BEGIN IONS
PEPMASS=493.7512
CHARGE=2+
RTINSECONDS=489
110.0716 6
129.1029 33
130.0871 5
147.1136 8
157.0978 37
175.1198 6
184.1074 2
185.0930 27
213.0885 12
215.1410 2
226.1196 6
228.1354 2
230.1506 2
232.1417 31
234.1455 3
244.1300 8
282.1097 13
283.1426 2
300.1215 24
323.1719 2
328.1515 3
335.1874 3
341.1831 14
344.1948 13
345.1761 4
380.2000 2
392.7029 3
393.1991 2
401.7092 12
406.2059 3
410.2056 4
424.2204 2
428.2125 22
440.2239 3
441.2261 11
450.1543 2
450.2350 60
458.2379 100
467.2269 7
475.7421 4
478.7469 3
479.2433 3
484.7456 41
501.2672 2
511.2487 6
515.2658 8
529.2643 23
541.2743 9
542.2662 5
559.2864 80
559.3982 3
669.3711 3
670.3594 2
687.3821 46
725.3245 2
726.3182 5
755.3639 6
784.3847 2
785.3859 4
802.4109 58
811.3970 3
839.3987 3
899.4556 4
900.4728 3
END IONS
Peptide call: SPDKTPEGR - 0.99
Mods: none; Monoisotopic mass: 985.4829 Da; Mass error: +5.0 ppm; Intensity explained: 84%; Cleavages seen: 7 of 8; Specificity: one end was not made by the enzyme; Residues whose order the peaks leave open: P6-E7
Matched peaks:
458.24 y4
559.29 y5
450.24 y8^2+
802.41 y7
687.38 y6
484.75 p-H2O^2+
157.10 a2
232.14 y2
185.09 b2
300.12 b3
529.26 b5
428.21 b4
341.18 internal PDK
344.19 y6^2+
282.11 b3-H2O
213.09 internal PD
401.71 y7^2+
441.23 y8-H2O^2+
541.27 y5-H2O
244.13 internal DK
175.12 y1
511.25 b5-H2O
755.36 b7
899.46 y8
410.21 b4-H2O
785.39 y7-NH3
345.18 internal DKT
392.70 y7-H2O^2+
440.22 y4-H2O
669.37 y6-H2O
328.15 internal TPE
335.19 y6-H2O^2+
393.20 y7-NH3^2+
501.27 a5
230.15 internal KT
670.36 y6-NH3

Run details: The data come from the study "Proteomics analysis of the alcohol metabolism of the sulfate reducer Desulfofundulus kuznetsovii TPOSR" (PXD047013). Sample species: Desulfofundulus sp. TPOSR. Conditions of this sample: strain: TPOSR (DSM 110707); genome: GCF_011393055.1; material: cells; time: mid-exponential phase. Digest: trypsin. Data were collected with HCD fragmentation on Orbitrap Exploris 480.